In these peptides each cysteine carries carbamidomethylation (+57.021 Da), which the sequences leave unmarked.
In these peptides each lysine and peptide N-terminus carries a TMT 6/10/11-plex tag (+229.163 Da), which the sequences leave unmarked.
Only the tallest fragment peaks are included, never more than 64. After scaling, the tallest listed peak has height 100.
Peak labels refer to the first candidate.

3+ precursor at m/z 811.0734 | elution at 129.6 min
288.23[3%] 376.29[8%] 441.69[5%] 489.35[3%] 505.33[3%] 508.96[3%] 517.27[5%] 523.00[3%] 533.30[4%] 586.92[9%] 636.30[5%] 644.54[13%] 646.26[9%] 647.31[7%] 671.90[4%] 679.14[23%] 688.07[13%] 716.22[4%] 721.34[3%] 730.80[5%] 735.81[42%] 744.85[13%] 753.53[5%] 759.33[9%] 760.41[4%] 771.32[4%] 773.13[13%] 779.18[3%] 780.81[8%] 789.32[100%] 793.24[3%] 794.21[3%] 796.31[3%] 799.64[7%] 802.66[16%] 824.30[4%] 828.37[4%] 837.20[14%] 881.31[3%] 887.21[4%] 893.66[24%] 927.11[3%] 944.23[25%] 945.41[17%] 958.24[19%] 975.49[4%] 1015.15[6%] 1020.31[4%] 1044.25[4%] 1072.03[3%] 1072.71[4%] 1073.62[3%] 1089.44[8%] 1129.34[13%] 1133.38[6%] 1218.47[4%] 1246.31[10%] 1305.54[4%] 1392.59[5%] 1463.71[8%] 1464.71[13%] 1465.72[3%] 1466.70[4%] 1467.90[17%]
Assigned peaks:
- 288.23: y2
- 517.27: y4
- 646.26: y5
- 759.33: y6
- 887.21: y7
- 944.23: y8
- 753.53: b5
- 824.30: b6
- 881.31: b7
- 586.92: b9 2+
- 644.54: b10 2+
- 688.07: b11 2+
- 744.85: b12 2+
- 773.13: b13 2+
- 837.20: b14 2+
- 893.66: b15 2+
- 958.24: b16 2+
- 1015.15: b17 2+
- 1072.71: b18 2+
- 1129.34: b19 2+
- 636.30: b4-H2O
- 679.14: b11-H2O 2+ or b11-NH3 2+
- 735.81: b12-H2O 2+ or b12-NH3 2+
- 760.41: y6 isotope
- 945.41: y8 isotope
ID: HSAEVAGYQDSIGQLENDLR, very strong, 99%
Mods: only the fixed ones
Chemical formula: C100[13C]4H164N29[15N]O37
Theoretical neutral mass: 2430.1978 Da
Bond coverage: 14 of 19
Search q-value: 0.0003
Protein: Alpha-internexin (INA, Q16352)
Protein positions: 347-366
Measured neutral mass: 2430.198 Da
Order taken from the database: H1-V5, Y8-Q9

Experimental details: The biological source of the sample is Homo sapiens. Sample conditions: run type: fraction series; material: hiPSC-derived pancreatic endocrine cells and adult pancreatic islets (mixed in TMT pool); extract: basic pH reversed-phase peptide fraction. enzyme=trypsin. MS2 spectra: CID, acquired on Orbitrap Fusion. Expect fragment mass errors of up to 0.5 m/z.